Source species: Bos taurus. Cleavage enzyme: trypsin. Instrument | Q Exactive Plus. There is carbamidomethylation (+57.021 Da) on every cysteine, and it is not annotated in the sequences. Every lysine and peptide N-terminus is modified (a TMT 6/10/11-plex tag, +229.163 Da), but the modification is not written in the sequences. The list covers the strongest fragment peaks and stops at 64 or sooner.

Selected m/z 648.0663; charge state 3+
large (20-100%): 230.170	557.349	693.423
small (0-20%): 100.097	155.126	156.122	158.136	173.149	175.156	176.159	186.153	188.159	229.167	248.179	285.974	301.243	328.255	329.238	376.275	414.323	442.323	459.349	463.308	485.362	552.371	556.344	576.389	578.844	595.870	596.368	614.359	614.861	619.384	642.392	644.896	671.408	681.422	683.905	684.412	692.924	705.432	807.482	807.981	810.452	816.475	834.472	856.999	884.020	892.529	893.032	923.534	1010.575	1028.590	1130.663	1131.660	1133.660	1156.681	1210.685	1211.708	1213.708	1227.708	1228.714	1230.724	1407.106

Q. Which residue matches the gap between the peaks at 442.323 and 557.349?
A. Gap of 115.026 observed, consistent with residue mass 115.027 for aspartate (D).

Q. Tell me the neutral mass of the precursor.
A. Result 1941.177 Da; calc: (m/z − 1.00728) × 3.

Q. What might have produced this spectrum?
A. VLDPPKEELSK
P(correct): 99%

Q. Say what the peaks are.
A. cleaved tag = 230.170 | a1+ = 301.243 | b1+ = 329.238 | y1+ = 376.275 | a2+ = 414.323 | b2+ = 442.323 | y2+ = 463.308 | internal PPK = 552.371 | b3+ = 557.349 | y3+ = 576.389 | y6++ = 596.368 | b7++ = 619.384 | parent-NH3+++ = 642.392 | y7++ = 644.896 | b8++ = 683.905 | y8-H2O++ = 684.412 | y8++ = 693.423 | y4+ = 705.432 | y10++ = 807.482 | y10++ iso1 = 807.981 | internal PPKEE = 810.452 | y5-H2O+ = 816.475 | y5+ = 834.472 | internal PPKEEL = 923.534